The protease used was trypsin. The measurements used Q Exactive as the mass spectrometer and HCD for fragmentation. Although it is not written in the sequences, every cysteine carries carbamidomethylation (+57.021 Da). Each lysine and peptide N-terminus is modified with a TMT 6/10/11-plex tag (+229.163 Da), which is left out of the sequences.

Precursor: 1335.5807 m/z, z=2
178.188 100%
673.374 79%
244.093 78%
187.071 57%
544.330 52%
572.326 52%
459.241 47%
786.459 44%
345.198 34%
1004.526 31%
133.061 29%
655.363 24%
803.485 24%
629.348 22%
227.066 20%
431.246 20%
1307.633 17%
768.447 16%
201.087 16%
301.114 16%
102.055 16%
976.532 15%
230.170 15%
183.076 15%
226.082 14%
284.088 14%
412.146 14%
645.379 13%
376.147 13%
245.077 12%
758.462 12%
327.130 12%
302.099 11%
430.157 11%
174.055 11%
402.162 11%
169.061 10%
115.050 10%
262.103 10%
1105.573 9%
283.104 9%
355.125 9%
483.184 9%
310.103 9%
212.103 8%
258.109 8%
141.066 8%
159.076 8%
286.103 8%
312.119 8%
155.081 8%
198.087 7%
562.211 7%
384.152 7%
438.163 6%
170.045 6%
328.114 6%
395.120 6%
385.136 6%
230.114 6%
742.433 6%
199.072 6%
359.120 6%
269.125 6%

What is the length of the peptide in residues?
Length: 23 residues.

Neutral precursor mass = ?
2669.147 Da, where the mass equals 2 times (m/z − 1.00728).

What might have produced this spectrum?
DNLTLW(+31.99)TSDTQGDEAEAGEGGEN - strong, 90%

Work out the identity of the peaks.
102.06	E immonium
115.05	y1-H2O
133.06	y1
159.08	int. GE-CO
169.06	int. GE-H2O
183.08	int. EA-H2O
187.07	int. GE
201.09	int. EA
212.10	int. TQ-H2O
230.11	int. TQ
230.17	whole tag
244.09	y2-H2O
245.08	y2-NH3
258.11	int. EAG
262.10	y2
301.11	y3-H2O
302.10	y3-NH3
345.20	b1
359.12	y4-NH3
376.15	y4
402.16	int. DTQG
430.16	int. QGDE
431.25	a2
459.24	b2
544.33	a3
562.21	y6
572.33	b3
645.38	a4
655.36	b4-H2O
673.37	b4
758.46	a5
768.45	b5-H2O
786.46	b5
976.53	a6
1004.53	b6
1105.57	b7
1307.63	b9

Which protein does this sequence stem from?
14-3-3 protein zeta/delta (YWHAZ, P63104), residues 223 to 245.